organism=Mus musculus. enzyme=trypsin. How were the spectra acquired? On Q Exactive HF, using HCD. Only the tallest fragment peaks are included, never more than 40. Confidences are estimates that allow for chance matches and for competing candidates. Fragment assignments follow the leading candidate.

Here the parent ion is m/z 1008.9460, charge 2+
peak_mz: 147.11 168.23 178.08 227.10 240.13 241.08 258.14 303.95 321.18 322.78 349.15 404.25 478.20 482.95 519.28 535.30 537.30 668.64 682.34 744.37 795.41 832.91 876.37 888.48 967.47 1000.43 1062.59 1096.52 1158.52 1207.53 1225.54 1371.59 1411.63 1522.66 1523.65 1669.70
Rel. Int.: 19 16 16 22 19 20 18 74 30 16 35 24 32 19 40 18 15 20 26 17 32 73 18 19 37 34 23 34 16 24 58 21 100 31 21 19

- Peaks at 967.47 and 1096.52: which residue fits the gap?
  Peak-to-peak difference 129.05; matches glutamate (E), residue mass 129.04.

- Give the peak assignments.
  y1 = 147.11; y3 = 404.25; y4 = 519.28; y5 = 682.34; y6 = 795.41; y8 = 967.47; y9 = 1096.52; y10 = 1225.54; y11 = 1411.63; b3 = 349.15; b4 = 478.20; y2-H2O = 258.14; y10-H2O = 1207.53; y12-NH3 = 1522.66; parent-NH3++ = 1000.43

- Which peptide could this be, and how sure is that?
    YGQEQWEEGDLYDKEK, high